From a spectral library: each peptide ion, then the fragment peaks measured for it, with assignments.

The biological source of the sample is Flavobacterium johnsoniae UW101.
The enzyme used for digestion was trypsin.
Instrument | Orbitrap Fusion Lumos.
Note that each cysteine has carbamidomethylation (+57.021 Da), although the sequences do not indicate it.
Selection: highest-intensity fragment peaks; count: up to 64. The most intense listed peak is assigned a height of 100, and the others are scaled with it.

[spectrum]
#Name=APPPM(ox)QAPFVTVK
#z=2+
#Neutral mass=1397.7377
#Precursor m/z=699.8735
# peak_mz;rel. int.;ion
129.102;84.08;y1-H2O+
130.086;3.28;y1-NH3+
141.102;30.86;a2+
147.112;9.01;y1+
158.092;2.53;
169.096;18.97;b2+
175.118;6.83;
195.112;3.44;
197.164;4.98;
213.087;2.95;
231.149;12.88;
232.140;4.74;
233.164;9.18;
246.181;3.93;y2+
248.175;2.76;
258.159;7.78;
259.143;7.39;
261.159;4.04;
266.149;3.31;b3+
276.170;13.55;
303.177;7.41;
312.155;3.40;
317.218;3.04;
347.228;6.38;y3+
361.259;4.36;
371.243;12.87;
374.214;10.60;
389.254;9.83;
477.245;2.57;
487.297;7.75;
518.296;2.83;
525.302;2.94;
541.243;6.52;int. PPM(ox)QA
567.304;8.59;y10++
583.831;16.86;y11-CH4SO++
615.830;21.84;y11++
632.357;6.40;y12-CH4SO++
633.323;3.35;
638.297;2.89;b6+
650.360;36.69;
664.356;10.21;y12++
690.417;8.33;y6+
690.846;5.83;
709.331;3.01;b7+
748.354;4.24;
761.453;3.37;y7+
765.387;30.03;
785.362;4.26;
880.414;39.55;
884.432;4.52;
889.514;2.49;y8+
911.411;2.66;
953.451;3.86;b9+
991.444;7.49;
1009.455;81.54;
1024.495;3.13;
1069.602;10.76;y10-CH4SO+
1122.538;100.00;
1133.597;10.77;y10+
1166.653;28.56;y11-CH4SO+
1230.650;26.83;y11+
1269.606;74.37;
1279.592;3.08;
1280.595;3.97;
P(correct): 0.99

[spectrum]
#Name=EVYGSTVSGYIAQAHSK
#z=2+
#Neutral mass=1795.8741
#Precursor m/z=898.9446
# peak_mz;rel. int.;ion
173.806;6.35;
176.744;6.63;
183.113;8.18;
186.333;6.67;
192.416;7.36;
201.123;43.43;a2+
201.678;6.92;
203.590;6.90;
216.335;7.04;
221.092;14.11;int. YG
225.163;7.18;
226.562;8.34;
228.097;8.32;
229.118;34.01;b2+
234.145;9.66;y2+
242.616;6.98;
290.115;7.41;int. YGS-H2O
308.126;10.55;int. YGS
330.355;8.03;
353.193;10.46;y3-H2O+
369.375;8.05;
371.204;29.30;y3+
374.171;24.65;b3-H2O+
391.162;15.58;
431.193;14.88;b4-H2O+
442.241;20.48;y4+
473.942;7.89;
480.244;9.75;
490.231;9.68;
570.301;13.04;y5+
608.214;8.45;
641.338;35.74;y6+
685.335;8.58;
700.336;9.49;
754.424;26.22;y7+
784.886;13.11;y15++
901.926;9.10;
915.423;16.89;
974.510;29.91;y9+
1043.527;13.54;y10-H2O+
1061.538;100.00;y10+
1160.605;46.29;y11+
1248.477;8.23;
1261.656;30.08;y12+
1348.688;19.43;y13+
1405.708;23.08;y14+
1568.775;18.20;y15+
1569.755;12.41;
P(correct): 0.99

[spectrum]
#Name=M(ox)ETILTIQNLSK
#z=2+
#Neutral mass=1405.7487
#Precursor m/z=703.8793
# peak_mz;rel. int.;ion
125.427;10.36;
129.102;13.61;y1-H2O+
135.865;11.72;
136.075;14.20;
147.112;17.05;y1+
163.580;12.49;
178.209;25.44;
213.087;19.20;b2-CH4SO+
216.061;17.57;
249.090;43.04;a2+
259.074;36.21;b2-H2O+
277.085;75.44;b2+
347.230;18.21;y3+
360.122;45.34;b3-H2O+
378.134;28.78;b3+
429.977;15.21;
443.221;18.38;int. QNLS
445.214;17.40;
461.271;28.64;y4+
473.205;34.47;b4-H2O+
577.579;17.52;
589.328;41.36;y5+
635.550;19.04;
679.941;17.21;
803.461;72.71;y7+
892.973;16.60;
916.543;100.00;y8+
1029.627;50.05;y9+
1130.678;30.71;y10+
P(correct): 0.99

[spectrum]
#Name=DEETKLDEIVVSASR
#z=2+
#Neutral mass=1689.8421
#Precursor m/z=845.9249
# peak_mz;rel. int.;ion
144.080;6.20;
147.113;8.40;
159.015;4.81;
159.091;6.82;
175.119;24.16;y1+
184.858;6.26;
186.344;5.60;
192.103;5.06;
199.071;4.65;
217.081;7.12;a2+
228.391;6.17;
230.150;15.67;int. TK
231.098;6.23;int. ET
237.846;6.12;
245.077;24.18;b2+
247.723;5.94;
358.161;7.31;int. LDE
374.120;17.77;b3+
385.594;6.56;
420.221;15.44;y4+
475.168;7.48;b4+
486.304;63.33;
503.263;6.48;
519.287;13.94;y5+
574.291;7.20;
612.456;6.59;
618.358;22.90;y6+
659.370;8.40;y12++
674.700;6.93;
716.345;12.76;b6+
731.438;12.46;y7+
819.064;7.14;
837.414;12.21;precursor-NH3++
860.484;28.83;y8+
937.398;9.03;
975.510;80.81;y9+
985.502;7.07;
1041.505;9.50;
1088.594;100.00;y10+
1216.690;31.13;y11+
1317.737;14.60;y12+
P(correct): 0.99

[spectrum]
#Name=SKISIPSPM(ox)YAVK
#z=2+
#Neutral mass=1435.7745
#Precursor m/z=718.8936
# peak_mz;rel. int.;ion
124.746;5.36;
127.967;5.06;
128.903;5.09;
129.102;47.39;y1-H2O+
130.064;5.30;
130.086;12.12;y1-NH3+
134.540;5.36;
135.439;4.75;
138.955;4.88;
147.112;28.10;y1+
155.093;7.26;
170.060;7.54;
178.209;13.67;
200.357;6.99;
207.086;6.63;
216.134;35.33;b2+
225.098;10.27;
235.119;14.21;
238.782;6.83;
246.181;23.43;y2+
291.166;17.71;
306.156;13.54;
311.209;16.82;b3-H2O+
324.167;8.73;
329.219;18.35;b3+
334.412;7.98;
339.202;9.27;
360.013;7.70;
381.213;9.94;
398.240;7.44;b4-H2O+
400.442;7.23;
416.251;17.46;b4+
433.803;6.87;
470.202;7.50;
470.297;8.62;
498.192;7.26;
501.341;8.65;a5+
529.335;24.72;b5+
578.262;9.52;int. PM(ox)YAV
589.795;7.38;
612.294;8.16;
628.303;9.97;
660.373;14.86;y6-CH4SO+
724.371;18.02;y6+
739.337;9.21;
756.360;13.90;
762.353;9.25;
797.889;9.64;
844.457;63.48;y8-CH4SO+
871.390;24.48;
908.456;100.00;y8+
940.485;23.36;b9-NH3+
984.472;19.51;
1021.535;11.76;y9+
1044.577;16.63;y10-CH4SO+
1108.568;19.71;y10+
1113.523;16.16;
1157.657;9.53;y11-CH4SO+
1158.668;13.92;
1192.499;14.51;
1213.582;13.15;
1221.651;11.75;y11+
P(correct): 0.99

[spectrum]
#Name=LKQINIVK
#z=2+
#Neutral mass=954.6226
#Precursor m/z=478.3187
# peak_mz;rel. int.;ion
101.071;1.41;immonium Q
129.102;100.00;y1-H2O+
130.086;7.14;y1-NH3+
147.113;16.00;y1+
197.165;2.80;
214.155;1.47;int. QI-CO
222.123;1.38;
225.122;1.23;
225.159;3.47;b2-NH3+
228.134;5.62;int. IN
228.170;1.60;y2-H2O+
242.150;3.32;int. QI
242.186;11.91;b2+
246.181;9.52;y2+
285.156;2.56;
290.676;1.08;b5-NH3++
327.203;1.72;int. NIV
338.182;2.32;
339.166;5.38;
341.219;4.49;int. INI
341.735;1.36;
348.723;1.66;
352.236;1.23;b3-H2O+
352.392;1.03;
356.193;8.27;int. QIN
359.265;3.71;y3+
370.245;8.15;b3+
395.266;1.14;
413.263;5.26;y7-NH3++
421.777;19.09;y7++
424.256;5.41;
440.287;1.16;int. INIV
441.282;2.74;
451.266;3.24;
452.250;5.63;
455.262;1.42;
469.277;8.36;int. QINI
473.308;10.63;y4+
483.329;1.35;b4+
540.350;1.01;
550.334;2.33;
551.322;2.16;
568.346;3.19;
580.345;3.81;b5-NH3+
586.392;17.37;y5+
597.372;8.79;b5+
679.414;2.49;
693.429;1.53;b6-NH3+
696.440;13.13;
697.426;20.41;y6-NH3+
710.456;7.20;b6+
714.451;49.73;y6+
809.521;2.41;b7+
842.546;7.81;y7+
P(correct): 0.99